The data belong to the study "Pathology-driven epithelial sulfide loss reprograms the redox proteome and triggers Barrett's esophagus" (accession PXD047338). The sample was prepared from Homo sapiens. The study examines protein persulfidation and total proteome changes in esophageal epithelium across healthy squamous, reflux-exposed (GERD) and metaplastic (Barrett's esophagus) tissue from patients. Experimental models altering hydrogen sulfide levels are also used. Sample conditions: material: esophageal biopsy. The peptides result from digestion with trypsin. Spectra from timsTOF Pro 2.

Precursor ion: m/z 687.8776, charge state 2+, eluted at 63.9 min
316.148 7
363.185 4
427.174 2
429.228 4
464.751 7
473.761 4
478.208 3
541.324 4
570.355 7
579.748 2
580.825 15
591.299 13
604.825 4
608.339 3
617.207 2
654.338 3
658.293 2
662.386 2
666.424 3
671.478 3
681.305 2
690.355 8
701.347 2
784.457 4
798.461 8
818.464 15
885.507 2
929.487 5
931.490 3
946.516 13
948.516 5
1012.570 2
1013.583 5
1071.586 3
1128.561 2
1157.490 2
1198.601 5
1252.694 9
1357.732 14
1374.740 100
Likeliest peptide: DVTLQKVLDSEK
Confidence in the match: 0.99
Also possible: none close
PTMs: none
Precursor mass error: +0.3 ppm
Matched intensity: 67%
Protein: Periplakin (PPL, O60437)
Position in protein: 69-80
Species: Homo sapiens
Precursor neutral mass: 1373.741 Da
Marked peaks: b_3 316.148; y_3 363.185; b_4 429.228; y_8-18^2 464.751; y_8^2 473.761; y_4 478.208; y_10^2 580.825; y_5 591.299; y_6 690.355; b_7 784.457; y_7 818.464; y_8-17 929.487; y_8 946.516; b_9 1012.570; prec 1374.740